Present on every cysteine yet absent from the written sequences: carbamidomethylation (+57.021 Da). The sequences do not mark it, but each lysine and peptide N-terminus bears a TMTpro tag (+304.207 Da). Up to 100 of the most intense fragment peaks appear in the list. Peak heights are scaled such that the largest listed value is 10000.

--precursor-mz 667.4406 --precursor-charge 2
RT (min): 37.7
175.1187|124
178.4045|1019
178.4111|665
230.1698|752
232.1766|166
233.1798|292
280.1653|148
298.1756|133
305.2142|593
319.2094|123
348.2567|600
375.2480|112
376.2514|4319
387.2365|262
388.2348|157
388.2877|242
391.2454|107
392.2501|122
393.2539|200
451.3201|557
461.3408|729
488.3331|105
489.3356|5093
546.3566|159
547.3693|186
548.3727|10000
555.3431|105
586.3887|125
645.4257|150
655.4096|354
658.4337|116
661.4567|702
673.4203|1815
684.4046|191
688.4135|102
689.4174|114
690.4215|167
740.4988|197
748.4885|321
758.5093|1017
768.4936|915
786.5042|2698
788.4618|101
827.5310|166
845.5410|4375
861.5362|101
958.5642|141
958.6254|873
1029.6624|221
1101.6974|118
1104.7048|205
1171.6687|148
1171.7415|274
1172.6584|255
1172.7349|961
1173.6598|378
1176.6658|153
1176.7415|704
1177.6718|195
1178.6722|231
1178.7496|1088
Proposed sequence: ALPSIPK (very strong)
Molecular formula: C50[13C]14H110N10[15N]4O15
Precursor mass error: +3.0 ppm
Intensity explained: 77%
Bonds covered: 6 of 6
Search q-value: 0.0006
Protein match: Focal adhesion kinase 1 (PTK2, Q05397)
Location: 369-375
Order taken from the database: none
Labelled peaks: {"451.3201": "y1", "548.3727": "y2", "661.4567": "y3", "748.4885": "y4", "845.5410": "y5", "958.6254": "y6", "376.2514": "b1", "489.3356": "b2", "586.3887": "b3", "673.4203": "b4", "786.5042": "b5", "827.5310": "y5-H2O", "655.4096": "b4-H2O", "768.4936": "b5-H2O", "348.2567": "a1", "461.3408": "a2", "645.4257": "a4", "758.5093": "a5", "658.4337": "precursor-H2O²⁺", "280.1653": "internal LPS-H2O", "298.1756": "internal LPS", "305.2142": "intact tag"}

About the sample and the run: Source species: Homo sapiens. Digest: trypsin. The instrument was Orbitrap Fusion Lumos, and the fragmentation method was HCD.